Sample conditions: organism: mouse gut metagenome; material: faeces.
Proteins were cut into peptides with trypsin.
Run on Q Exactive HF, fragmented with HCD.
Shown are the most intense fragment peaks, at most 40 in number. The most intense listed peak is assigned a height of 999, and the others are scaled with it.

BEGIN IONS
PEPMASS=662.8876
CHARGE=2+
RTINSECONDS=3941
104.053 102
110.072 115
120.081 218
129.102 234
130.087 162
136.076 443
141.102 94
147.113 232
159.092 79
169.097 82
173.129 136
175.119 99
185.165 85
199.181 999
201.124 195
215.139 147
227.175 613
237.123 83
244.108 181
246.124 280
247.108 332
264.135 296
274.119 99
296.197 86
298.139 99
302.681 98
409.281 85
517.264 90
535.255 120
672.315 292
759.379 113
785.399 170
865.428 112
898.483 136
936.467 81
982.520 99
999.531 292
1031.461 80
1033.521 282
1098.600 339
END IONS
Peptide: IIVTLLHEMQK
Certainty: 0.50
Alternative assignments: ILVTLLHEMQK (0.50)
Neutral mass: 1323.761 Da
Fragment annotation, taking the likeliest candidate: 199.181 a2, 227.175 b2, 1098.600 y9, 672.315 y5, 999.531 y8, 129.102 y1-H2O, 147.113 y1, 201.124 internal VT, 785.399 y6, 130.087 y1-NH3, 215.139 internal TL, 173.129 internal VT-CO, 898.483 y7, 535.255 y4, 110.072 immonium H, 104.053 immonium M, 409.281 b4-H2O